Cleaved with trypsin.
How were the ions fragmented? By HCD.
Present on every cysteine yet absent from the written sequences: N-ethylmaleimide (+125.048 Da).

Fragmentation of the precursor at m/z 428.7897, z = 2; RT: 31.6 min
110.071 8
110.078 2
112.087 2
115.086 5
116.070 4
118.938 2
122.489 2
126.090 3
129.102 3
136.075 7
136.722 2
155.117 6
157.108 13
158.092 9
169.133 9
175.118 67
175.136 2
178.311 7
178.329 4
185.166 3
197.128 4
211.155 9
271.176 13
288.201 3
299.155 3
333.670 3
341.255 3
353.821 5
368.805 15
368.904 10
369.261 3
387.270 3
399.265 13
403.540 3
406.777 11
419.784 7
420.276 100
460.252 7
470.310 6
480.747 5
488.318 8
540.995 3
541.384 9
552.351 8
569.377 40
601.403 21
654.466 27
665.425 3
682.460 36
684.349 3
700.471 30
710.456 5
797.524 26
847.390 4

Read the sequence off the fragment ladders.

Taking the precursor at m/z 428.7897 with its charge of 2+, we get a neutral mass of 855.565 Da.

Reading the y ions from the C-terminus, with water plus a proton (19.018) as the start:
y1 175.118: +156.100 = R
y2 288.201: +113.083 = L/I
y3 387.270: +99.069 = V
y4 488.318: +101.048 = T
y5 601.403: +113.085 = L/I
y6 700.471: +99.068 = V
Step from the final y ion to the whole peptide (MH+): 156.10 = R

From a start of one proton (1.007), the b ions read from the N-terminal end:
b? 369.261: +368.254 = a gap, left open
b? 470.310: +101.049 = T
b? 569.377: +99.067 = V
b? 682.460: +113.083 = L/I
Going from the last b ion to the whole peptide (MH+ minus water): 156.10 = R

The peptide matched here is RVLTVIR; its mass is calculated as 855.565 Da. The masses do not tell L from I, so that choice is not read from the ladders.

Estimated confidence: 99%
Matched peaks: [(112.087, "immonium R-17"), (157.108, "y1-18"), (158.092, "y1-17"), (175.118, "y1"), (271.176, "y2-17"), (288.201, "y2"), (369.261, "b3"), (387.270, "y3"), (419.784, "prec-18^2"), (420.276, "prec-17^2"), (470.310, "b4"), (488.318, "y4"), (541.384, "a5"), (552.351, "b5-17"), (569.377, "b5"), (601.403, "y5"), (654.466, "a6"), (682.460, "b6"), (700.471, "y6")]